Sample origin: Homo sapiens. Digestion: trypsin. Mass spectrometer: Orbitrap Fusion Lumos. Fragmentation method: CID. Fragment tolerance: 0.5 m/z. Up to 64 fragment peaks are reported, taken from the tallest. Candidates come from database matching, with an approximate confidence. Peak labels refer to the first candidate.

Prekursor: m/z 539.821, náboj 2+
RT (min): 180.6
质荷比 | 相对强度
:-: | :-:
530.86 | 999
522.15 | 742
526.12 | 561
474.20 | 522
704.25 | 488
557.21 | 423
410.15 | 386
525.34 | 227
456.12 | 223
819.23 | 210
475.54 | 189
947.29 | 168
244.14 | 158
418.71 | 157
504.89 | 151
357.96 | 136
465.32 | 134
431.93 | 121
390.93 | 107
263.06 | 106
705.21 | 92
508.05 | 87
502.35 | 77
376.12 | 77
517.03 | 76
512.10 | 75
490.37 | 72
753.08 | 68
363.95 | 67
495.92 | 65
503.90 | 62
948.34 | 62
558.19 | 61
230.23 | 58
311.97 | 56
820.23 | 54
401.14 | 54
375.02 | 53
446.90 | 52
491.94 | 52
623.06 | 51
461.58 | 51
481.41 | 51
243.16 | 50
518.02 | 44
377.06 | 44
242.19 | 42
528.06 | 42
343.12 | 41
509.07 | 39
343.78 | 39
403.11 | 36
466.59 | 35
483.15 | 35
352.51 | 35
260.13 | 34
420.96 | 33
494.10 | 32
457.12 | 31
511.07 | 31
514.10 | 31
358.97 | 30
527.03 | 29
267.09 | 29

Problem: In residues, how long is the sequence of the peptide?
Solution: The peptide is 7 residues long.

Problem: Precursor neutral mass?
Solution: In daltons, 1077.627, from (m/z − 1.00728) × 2.

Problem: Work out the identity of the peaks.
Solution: 260.13 -> y2; 375.02 -> y3; 522.15 -> y4; 623.06 -> y5; 343.12 -> b1; 456.12 -> b2; 557.21 -> b3; 704.25 -> b4; 819.23 -> b5; 947.29 -> b6; 357.96 -> y3-NH3; 530.86 -> precursor-H2O²⁺; 358.97 -> y3-NH3 iso1; 457.12 -> b2 iso1; 558.19 -> b3 iso1; 705.21 -> b4 iso1; 820.23 -> b5 iso1; 948.34 -> b6 iso1

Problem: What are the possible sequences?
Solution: [TMT6plex]-ILTFDQL 0.99

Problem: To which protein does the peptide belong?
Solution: Large ribosomal subunit protein eL18 (RPL18, Q07020), residues 120 to 126.

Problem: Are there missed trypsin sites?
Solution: No site was missed.

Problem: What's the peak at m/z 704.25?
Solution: m/z 704.25 is labelled b4, which refers to the first 4 residues (ILTF), charge 1+.

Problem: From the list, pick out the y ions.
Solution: y2, y3, y4 and y5.